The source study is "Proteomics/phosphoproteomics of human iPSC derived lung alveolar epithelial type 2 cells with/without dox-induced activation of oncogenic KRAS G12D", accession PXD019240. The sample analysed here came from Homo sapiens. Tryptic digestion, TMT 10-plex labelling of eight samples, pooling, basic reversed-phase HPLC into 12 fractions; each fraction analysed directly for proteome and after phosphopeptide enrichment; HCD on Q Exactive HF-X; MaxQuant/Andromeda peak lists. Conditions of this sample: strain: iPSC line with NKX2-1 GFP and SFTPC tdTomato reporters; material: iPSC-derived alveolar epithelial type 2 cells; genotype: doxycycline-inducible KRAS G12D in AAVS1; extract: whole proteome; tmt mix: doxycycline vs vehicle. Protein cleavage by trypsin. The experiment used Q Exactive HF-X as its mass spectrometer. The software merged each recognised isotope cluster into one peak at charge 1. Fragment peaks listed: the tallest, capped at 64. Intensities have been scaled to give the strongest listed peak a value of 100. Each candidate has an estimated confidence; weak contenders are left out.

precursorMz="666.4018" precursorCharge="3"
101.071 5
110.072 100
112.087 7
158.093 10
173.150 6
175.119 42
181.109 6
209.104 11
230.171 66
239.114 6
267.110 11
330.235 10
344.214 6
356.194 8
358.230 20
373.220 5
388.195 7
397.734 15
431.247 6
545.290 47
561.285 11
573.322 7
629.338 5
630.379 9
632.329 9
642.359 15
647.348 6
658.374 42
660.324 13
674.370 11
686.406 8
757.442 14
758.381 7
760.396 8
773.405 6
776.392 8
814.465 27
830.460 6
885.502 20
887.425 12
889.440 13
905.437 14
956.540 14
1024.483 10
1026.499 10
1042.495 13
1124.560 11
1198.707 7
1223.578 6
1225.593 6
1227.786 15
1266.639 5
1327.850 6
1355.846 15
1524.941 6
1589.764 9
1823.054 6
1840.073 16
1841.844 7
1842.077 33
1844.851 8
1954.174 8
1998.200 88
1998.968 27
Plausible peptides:
1. [TMT6plex]-QQSLLAK[TMT6plex]QPATPTR, 99%
Mods: a TMT 6/10/11-plex tag on the N-terminus and a TMT 6/10/11-plex tag on K7; Formula: C82[13C]8H155N23[15N]2O25; Theoretical neutral mass: 1996.1835 Da; Precursor mass error: +0.0 ppm; Matched intensity: 25%; Cleavages seen: 8 of 13; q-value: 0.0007; Protein: Cytoplasmic dynein 1 light intermediate chain 2 (DYNC1LI2, O43237); Species: Homo sapiens; Precursor neutral mass: 1996.184 Da
Peak identities:
tag ion 230.171
y(1) 175.119
b(1) 358.230
b(8) 1355.846
y(6) 642.359
b(7) 1227.786
a(1) 330.235
y(1)-NH3 158.093
y(3)-NH3 356.194
b(4) 686.406
y(9) 1198.707
Imm-R-NH3 112.087
b(3) 573.322
a(8) 1327.850
y(3) 373.220
Imm-Q 101.071